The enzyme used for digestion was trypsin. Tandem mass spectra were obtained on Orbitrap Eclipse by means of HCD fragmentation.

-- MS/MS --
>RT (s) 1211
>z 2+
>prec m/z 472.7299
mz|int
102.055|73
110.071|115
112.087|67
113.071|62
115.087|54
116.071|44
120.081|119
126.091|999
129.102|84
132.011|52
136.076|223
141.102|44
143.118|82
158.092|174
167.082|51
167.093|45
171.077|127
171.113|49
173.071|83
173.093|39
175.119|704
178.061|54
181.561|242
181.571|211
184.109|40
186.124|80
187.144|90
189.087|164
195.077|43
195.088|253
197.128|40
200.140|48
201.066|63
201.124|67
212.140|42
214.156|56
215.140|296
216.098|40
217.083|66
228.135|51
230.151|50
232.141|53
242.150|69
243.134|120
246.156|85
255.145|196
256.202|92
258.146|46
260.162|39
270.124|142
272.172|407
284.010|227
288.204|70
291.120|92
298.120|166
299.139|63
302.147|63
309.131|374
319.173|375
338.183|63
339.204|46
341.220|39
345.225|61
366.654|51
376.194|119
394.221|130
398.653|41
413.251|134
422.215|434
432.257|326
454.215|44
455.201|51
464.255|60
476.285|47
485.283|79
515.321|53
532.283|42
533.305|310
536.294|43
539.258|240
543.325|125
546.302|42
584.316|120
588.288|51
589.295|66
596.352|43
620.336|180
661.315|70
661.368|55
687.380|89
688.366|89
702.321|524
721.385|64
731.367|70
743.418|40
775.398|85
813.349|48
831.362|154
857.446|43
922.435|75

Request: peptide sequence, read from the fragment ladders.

Neutral precursor mass: 943.445 Da, from m/z 472.7299 at charge 2+.

y ions read from the C-terminal end; the starting point is water plus a proton (19.018):
y1 175.119: +156.101 = R
y3 376.194: +201.075 = possibly N + S
y4 539.258: +163.064 = Y
y5 702.321: +163.063 = Y
y6 831.362: +129.041 = E
From the last y ion up to MH+: 113.09 = L/I

Together the steps give LEYY<201.075>R, with each open stretch written as its mass. Mass does not tell L from I, so L stands for either.

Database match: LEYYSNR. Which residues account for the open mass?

SN accounts for the 201.075 gap (calc. 201.075).
Whole peptide: calculated 943.440 Da, measured 943.445.

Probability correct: 0.99
Peak identities: {"175.119": "y1", "702.321": "y5", "215.140": "a2", "539.258": "y4", "136.076": "Y immonium", "158.092": "y1-NH3", "831.362": "y6", "243.134": "b2", "376.194": "y3", "102.055": "E immonium", "112.087": "R-NH3 immonium", "813.349": "y6-H2O"}